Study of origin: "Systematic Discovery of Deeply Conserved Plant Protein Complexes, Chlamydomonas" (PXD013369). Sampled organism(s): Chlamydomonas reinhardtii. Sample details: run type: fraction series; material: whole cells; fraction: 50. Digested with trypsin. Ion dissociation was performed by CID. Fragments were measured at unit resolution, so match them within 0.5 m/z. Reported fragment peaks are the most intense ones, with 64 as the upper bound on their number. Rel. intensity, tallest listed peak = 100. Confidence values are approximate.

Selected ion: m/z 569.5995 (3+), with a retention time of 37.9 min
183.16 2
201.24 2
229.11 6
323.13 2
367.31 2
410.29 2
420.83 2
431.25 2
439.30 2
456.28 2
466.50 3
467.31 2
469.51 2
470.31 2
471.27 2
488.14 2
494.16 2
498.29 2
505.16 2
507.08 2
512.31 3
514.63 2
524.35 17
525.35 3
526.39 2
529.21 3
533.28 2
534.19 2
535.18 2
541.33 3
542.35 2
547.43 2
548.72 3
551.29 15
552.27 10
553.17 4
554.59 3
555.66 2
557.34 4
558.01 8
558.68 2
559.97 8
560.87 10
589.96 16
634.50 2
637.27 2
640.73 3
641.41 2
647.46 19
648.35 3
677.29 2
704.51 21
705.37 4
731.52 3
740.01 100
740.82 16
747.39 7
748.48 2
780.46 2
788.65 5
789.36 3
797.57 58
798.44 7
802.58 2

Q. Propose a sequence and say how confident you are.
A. IDANDMDAGAVEAMKR (0.99)

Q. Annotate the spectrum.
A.
229.11 → b2
431.25 → y8^2+
505.16 → y4
524.35 → y10^2+
529.21 → b5
589.96 → y11^2+
647.46 → y12^2+
704.51 → y13^2+
740.01 → y14^2+
797.57 → y15^2+

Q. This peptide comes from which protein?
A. tRNA (guanine(26)-N(2))-dimethyltransferase (CHLRE_10g422000v5, A0A2K3D992), residues 124 to 139.